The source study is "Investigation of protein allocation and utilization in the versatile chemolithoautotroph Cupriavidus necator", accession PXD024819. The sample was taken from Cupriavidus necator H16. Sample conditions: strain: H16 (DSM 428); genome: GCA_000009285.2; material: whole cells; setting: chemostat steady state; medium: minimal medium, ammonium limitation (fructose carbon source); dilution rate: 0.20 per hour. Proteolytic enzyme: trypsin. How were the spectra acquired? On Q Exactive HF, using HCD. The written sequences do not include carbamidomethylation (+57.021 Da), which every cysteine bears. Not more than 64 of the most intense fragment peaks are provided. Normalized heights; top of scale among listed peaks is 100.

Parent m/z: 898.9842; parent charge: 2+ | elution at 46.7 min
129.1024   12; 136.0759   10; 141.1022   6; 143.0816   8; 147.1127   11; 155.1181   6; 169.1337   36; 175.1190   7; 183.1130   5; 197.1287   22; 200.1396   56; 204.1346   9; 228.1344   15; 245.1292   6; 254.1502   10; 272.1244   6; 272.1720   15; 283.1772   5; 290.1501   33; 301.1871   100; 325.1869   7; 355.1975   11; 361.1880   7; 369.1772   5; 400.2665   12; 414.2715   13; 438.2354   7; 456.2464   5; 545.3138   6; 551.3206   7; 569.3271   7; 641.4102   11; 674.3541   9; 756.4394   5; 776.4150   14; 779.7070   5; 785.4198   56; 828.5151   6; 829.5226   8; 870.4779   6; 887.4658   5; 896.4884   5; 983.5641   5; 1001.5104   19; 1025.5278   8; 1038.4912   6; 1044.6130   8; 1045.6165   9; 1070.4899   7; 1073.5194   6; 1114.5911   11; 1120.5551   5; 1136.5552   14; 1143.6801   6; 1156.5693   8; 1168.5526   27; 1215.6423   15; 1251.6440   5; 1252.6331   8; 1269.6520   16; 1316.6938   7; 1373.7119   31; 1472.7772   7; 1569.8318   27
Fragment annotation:
y1 147.1127
y2 204.1346
y3 301.1871
y4 414.2715
y5 545.3138
y6 674.3541
y8 887.4658
y9 1001.5104
y10 1114.5911
y11 1215.6423
y12 1316.6938
y13 1373.7119
y14 1472.7772
y15 1569.8318
y15^2 785.4198
b2 228.1344
b3 325.1869
y1-H2O 129.1024
y3-H2O 283.1772
y15-H2O^2 776.4150
a2 200.1396
PV-CO internal 169.1337
PV internal 197.1287
PVG internal 254.1502
PVGT internal 355.1975
PVGTT internal 456.2464
PVGTTI internal 569.3271
Putative peptide: NIPVGTTINNVEMLPGK
Confidence: 99%
Calculated monoisotopic mass: 1795.9502 Da | Error: +2.0 ppm | Explained intensity: 62% | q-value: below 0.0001 | Source protein: Large ribosomal subunit protein uL2 (rplB, Q0K622) | Neutral mass: 1795.954 Da